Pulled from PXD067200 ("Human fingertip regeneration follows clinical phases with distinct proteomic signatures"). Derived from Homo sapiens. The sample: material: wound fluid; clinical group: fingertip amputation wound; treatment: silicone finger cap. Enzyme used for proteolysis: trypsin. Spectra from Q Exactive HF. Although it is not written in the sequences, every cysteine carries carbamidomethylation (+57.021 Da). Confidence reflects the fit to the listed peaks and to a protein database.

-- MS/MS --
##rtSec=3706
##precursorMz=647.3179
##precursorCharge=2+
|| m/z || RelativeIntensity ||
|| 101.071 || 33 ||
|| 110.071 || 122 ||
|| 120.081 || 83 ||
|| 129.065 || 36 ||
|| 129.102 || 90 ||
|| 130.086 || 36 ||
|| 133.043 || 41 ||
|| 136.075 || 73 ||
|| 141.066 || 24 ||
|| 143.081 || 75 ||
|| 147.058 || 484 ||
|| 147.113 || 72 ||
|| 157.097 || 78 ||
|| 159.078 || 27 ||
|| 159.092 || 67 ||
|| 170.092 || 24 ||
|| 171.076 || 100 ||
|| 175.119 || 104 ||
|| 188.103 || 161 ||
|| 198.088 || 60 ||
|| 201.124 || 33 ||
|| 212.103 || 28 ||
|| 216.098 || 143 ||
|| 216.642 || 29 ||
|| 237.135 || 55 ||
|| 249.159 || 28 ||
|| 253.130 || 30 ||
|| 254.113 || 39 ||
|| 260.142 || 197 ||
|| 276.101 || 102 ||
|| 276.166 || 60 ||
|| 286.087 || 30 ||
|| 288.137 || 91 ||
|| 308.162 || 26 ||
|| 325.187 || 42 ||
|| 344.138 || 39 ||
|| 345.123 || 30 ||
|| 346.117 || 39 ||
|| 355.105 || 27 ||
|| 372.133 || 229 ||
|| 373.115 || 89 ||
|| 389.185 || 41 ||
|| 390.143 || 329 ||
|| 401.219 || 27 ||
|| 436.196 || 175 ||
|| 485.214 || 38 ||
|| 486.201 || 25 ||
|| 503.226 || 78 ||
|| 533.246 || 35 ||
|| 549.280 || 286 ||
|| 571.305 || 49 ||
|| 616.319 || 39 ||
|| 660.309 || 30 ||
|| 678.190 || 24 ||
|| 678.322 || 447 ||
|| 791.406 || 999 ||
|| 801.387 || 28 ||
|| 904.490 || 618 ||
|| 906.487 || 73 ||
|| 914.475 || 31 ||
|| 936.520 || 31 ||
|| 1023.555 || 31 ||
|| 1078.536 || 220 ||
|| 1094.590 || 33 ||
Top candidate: none found
Observed mass: 1292.621 Da